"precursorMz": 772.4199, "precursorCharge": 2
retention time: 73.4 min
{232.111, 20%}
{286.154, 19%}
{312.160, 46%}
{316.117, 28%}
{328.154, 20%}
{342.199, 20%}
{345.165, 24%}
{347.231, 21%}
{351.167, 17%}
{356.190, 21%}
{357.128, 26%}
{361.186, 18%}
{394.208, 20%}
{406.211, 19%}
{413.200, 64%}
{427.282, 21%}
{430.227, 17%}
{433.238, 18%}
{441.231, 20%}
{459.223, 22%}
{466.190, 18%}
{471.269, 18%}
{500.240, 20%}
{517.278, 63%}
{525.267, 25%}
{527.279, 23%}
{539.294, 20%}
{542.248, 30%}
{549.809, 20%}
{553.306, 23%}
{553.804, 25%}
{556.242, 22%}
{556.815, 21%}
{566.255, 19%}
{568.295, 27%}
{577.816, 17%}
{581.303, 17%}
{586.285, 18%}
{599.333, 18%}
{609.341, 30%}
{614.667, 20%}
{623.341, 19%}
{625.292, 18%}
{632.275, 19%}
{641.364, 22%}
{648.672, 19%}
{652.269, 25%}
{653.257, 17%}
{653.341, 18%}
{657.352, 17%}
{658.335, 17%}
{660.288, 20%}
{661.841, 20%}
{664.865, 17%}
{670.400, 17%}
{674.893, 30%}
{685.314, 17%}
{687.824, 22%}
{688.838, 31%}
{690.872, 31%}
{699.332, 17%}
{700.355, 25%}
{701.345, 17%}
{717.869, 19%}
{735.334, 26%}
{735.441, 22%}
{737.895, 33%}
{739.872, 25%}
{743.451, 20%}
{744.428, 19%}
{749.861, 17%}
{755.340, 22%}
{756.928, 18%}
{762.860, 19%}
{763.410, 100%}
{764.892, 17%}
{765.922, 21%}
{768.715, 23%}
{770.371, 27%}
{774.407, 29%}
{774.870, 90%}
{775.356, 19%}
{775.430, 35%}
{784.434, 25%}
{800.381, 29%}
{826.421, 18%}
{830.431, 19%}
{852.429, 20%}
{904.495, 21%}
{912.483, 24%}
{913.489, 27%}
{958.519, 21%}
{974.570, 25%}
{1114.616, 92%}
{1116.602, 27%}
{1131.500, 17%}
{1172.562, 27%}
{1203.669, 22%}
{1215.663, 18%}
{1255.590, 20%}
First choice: QSITPIEIDMIVGK
Est. probability: 70%
Annotated peaks: [(775.430, "y7"), (1114.616, "y10"), (1215.663, "y11"), (430.227, "b4"), (527.279, "b5"), (599.333, "y11-H2O++"), (312.160, "b3-NH3"), (413.200, "b4-NH3"), (623.341, "b6-NH3"), (763.410, "precursor-H2O++")]

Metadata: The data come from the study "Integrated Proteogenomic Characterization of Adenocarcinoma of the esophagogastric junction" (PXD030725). The sample comes from Homo sapiens. Conditions of this sample: material: esophagogastric junction tissue. The proteins had been digested by trypsin. Mass spectrometer: autoflex.